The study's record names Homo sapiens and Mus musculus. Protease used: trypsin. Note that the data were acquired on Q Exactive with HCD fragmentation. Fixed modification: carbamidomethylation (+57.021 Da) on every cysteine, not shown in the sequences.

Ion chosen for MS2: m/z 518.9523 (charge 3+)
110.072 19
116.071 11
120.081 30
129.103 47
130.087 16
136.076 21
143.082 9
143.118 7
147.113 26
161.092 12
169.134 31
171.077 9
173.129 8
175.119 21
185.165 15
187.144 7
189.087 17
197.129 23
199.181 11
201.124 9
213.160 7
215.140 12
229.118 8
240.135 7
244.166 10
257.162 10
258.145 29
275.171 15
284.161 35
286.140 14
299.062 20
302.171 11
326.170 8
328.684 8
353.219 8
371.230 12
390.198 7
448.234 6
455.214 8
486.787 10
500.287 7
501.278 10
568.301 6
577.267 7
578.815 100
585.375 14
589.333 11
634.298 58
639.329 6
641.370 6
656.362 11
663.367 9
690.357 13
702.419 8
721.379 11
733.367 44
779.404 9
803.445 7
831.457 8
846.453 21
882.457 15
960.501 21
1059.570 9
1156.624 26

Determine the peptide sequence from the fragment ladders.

Precursor m/z = 518.9523, charge = 3+, neutral mass = 1553.835 Da.

Take water plus a proton (19.018) as the start and read the y series from the C-terminus:
y1 147.113: +128.095 = K
y2 275.171: +128.058 = Q
y3 390.198: +115.027 = D
y5 589.333: +199.135 = possibly A + K
y6 702.419: +113.086 = L/I
y7 831.457: +129.038 = E
y8 960.501: +129.044 = E
y9 1059.570: +99.069 = V
y10 1156.624: +97.054 = P
Last y ion to MH+: 398.22 = unidentified residues

b series (read from the N-terminus; start 1.007, a proton):
b2 229.118: +228.111 = possibly D + L/I, or E + V, or M + P
b3 286.140: +57.022 = G

Between the cleavages of b 286.140 and y 1156.624, by the precursor mass: 113.09 = L/I

Together the steps give {228.111}GLPVEEL{199.135}DQK, with each open stretch written as its mass. Each L may be isoleucine.

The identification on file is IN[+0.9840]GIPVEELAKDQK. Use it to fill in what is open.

228.111: IN[+0.9840], 228.111 by calculation
199.135: AK, 199.132 by calculation
Peptide mass: 1553.830 Da (calculated).

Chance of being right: 99%
Marked peaks:
578.815	y10++
129.103	y1-H2O
258.145	a3
147.113	y1
1156.624	y10
960.501	y8
130.087	y1-NH3
275.171	y2
286.140	b3
721.379	y13++
589.333	y5
257.162	y2-H2O
201.124	a2
1059.570	y9
831.457	y7
229.118	b2
702.419	y6
326.170	internal-PVE
455.214	internal-PVEE
500.287	y4-H2O
390.198	y3
568.301	internal-PVEEL